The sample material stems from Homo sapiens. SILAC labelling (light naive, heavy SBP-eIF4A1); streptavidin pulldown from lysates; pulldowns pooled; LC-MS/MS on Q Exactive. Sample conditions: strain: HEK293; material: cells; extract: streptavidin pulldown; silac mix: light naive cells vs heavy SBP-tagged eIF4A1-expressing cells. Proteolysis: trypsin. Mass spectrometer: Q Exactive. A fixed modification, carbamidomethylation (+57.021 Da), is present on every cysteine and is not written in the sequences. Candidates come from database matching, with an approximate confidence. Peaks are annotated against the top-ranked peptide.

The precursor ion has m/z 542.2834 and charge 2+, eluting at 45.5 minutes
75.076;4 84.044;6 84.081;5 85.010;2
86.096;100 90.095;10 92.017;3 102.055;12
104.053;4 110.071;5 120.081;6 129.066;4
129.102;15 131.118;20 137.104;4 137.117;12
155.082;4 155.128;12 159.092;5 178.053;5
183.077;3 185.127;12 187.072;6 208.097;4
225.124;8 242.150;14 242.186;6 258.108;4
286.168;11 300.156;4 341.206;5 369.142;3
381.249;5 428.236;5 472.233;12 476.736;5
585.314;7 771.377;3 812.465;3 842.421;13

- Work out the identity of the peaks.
  86.10 -> immonium L/I | 242.15 -> b2 | 842.42 -> y8 | 155.13 -> y1 | 472.23 -> y4 | 102.06 -> immonium E | 137.12 -> y1-H2O | 286.17 -> y2 | 225.12 -> b2-NH3 | 585.31 -> y5 | 187.07 -> GE internal | 84.04 -> immonium E-H2O | 476.74 -> y9-H2O++ | 300.16 -> GEI internal | 258.11 -> AGE internal | 129.07 -> AG internal | 104.05 -> immonium M | 771.38 -> y7

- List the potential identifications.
  - IQAGEIGEMK[Label:13C(6)15N(2)]	99%